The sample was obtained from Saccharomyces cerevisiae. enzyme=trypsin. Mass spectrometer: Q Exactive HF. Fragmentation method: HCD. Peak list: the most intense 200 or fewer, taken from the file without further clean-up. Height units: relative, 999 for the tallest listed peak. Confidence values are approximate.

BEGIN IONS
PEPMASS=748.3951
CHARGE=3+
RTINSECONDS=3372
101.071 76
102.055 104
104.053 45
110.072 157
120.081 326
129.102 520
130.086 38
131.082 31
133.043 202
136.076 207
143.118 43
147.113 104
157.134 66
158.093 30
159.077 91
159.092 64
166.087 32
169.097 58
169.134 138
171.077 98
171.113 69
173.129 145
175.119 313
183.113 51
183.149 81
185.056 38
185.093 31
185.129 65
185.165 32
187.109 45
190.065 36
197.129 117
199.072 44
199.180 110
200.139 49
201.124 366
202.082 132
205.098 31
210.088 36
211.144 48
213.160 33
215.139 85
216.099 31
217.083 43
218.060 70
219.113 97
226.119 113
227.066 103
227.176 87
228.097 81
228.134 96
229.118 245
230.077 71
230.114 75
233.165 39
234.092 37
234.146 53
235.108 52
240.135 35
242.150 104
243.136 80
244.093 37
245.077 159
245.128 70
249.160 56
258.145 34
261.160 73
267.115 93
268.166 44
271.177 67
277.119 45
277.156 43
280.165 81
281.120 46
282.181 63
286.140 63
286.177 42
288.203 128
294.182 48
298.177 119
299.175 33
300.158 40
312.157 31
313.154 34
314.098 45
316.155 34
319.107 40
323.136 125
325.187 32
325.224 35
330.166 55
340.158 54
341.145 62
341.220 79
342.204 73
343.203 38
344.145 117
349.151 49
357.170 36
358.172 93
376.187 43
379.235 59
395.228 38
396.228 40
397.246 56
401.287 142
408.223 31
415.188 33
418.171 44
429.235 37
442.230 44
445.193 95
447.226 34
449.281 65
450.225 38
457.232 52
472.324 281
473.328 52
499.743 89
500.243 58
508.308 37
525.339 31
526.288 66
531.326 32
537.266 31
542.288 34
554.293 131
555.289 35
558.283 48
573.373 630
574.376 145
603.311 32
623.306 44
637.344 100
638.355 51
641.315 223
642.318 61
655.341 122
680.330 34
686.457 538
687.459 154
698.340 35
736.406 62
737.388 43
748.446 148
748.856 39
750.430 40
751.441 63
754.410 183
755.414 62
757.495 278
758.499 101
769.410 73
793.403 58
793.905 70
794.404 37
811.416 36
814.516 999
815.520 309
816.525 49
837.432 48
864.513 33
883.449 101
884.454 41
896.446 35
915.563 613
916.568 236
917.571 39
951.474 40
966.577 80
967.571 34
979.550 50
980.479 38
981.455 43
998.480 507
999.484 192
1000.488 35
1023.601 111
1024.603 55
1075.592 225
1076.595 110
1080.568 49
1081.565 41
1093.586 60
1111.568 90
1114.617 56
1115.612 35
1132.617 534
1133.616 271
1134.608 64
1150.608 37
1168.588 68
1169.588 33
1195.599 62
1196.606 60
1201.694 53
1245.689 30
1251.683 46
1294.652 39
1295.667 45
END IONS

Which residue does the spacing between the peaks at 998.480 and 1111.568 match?
The match is leucine or isoleucine (L/I): gap 113.088, residue mass 113.084.

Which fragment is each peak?
175.119 y1
288.203 y2
401.287 y3
472.324 y4
573.373 y5
686.457 y6
757.495 y7
814.516 y8
915.563 y9
1075.592 y10
1132.617 y11
1245.689 y12
230.077 b2
358.172 b3
554.293 b5
655.341 b6
754.410 b7
883.449 b8
442.230 b8 2+
998.480 b9
499.743 b9 2+
1111.568 b10
1168.588 b11
158.093 y1-NH3
271.177 y2-NH3
449.281 y9-H2O 2+
340.158 b3-H2O
341.145 b3-NH3
171.077 b3-NH3 2+
219.113 b4-H2O 2+
537.266 b5-NH3
736.406 b7-H2O
737.388 b7-NH3
981.455 b9-NH3
202.082 a2
131.082 int TG-CO
143.118 int IG-CO
157.134 int AL-CO
159.077 int TG
169.134 int PV-CO
171.113 int IG
173.129 int VT-CO
183.113 int VT-H2O
185.129 int AL
190.065 int GC(+57.02)-CO
197.129 int PV
199.180 int LL-CO
201.124 int VT
215.139 int LT
217.083 int ED-CO
218.060 int GC(+57.02)
227.066 int ED-H2O
227.176 int LL
229.118 int VE
230.114 int TGA
242.150 int GAL
245.077 int ED
268.166 int ALT-H2O
280.165 int PVT-H2O
286.140 int DIG
286.177 int ALT
298.177 int PVT
312.157 int TVE-H2O
319.107 int GC(+57.02)T
325.224 int KPV
330.166 int TVE
344.145 int VED
397.246 int PVTV
429.235 int VTVE
445.193 int TVED
457.232 int VEDI
526.288 int PVTVE
641.315 int PVTVED
102.055 E immonium
133.043 C(cam) immonium
473.328 y4 iso1
500.243 b9 2+ iso1
574.376 y5 iso1
642.318 int PVTVED iso1
687.459 y6 iso1
755.414 b7 iso1
758.499 y7 iso1
815.520 y8 iso1
816.525 y8 iso2
884.454 b8 iso1
916.568 y9 iso1
917.571 y9 iso2
999.484 b9 iso1
1000.488 b9 iso2
1076.595 y10 iso1
1133.616 y11 iso1
1169.588 b11 iso1

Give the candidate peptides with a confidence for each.
DNKPVTVEDIGC(+57.02)TGALTALLR
Match confidence: high